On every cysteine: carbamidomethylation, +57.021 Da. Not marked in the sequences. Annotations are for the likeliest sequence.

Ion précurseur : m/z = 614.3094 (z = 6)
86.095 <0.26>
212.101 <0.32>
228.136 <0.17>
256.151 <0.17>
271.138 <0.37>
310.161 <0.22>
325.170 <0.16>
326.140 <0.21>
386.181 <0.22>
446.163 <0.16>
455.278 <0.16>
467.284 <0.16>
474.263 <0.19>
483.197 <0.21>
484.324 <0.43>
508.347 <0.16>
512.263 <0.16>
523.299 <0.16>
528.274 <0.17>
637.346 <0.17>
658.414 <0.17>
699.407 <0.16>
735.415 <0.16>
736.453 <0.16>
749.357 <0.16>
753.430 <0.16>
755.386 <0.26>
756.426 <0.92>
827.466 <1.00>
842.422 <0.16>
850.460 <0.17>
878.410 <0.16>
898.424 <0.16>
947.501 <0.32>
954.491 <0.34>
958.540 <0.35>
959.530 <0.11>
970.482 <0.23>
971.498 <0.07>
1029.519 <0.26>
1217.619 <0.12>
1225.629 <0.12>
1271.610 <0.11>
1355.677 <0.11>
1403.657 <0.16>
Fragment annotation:
484.324 → y4
699.407 → y6 +QS
756.426 → y7 +G
827.466 → y8 +A
1217.619 → y12
1403.657 → y14 +DA
1029.519 → y22 2+
271.138 → b3 +AQA
753.430 → b8
954.491 → b10 +NS
1271.610 → y13-NH3
1355.677 → y29-NH3 2+
735.415 → b8-H2O
86.095 → imm. L/I
Putative peptide: AQAALQAVNSVQSGNLALAASAAAVDAGMAMAGQSPVLR, 90%
Modified residues: none | Molecular formula: C154H262N48O52S2 | Theoretical neutral mass: 3679.8774 Da | Bonds covered: 10 of 38 | Source protein: Polypyrimidine tract-binding protein 1 (PTBP1, P26599) | Taxon: Homo sapiens

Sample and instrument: The sample was taken from Homo sapiens. Sample details: strain: 201B7 induced pluripotent stem cell line (passage 32); material: cell lysate tryptic digest. Digestion of the proteins employed trypsin. Note that the instrument was TripleTOF 5600.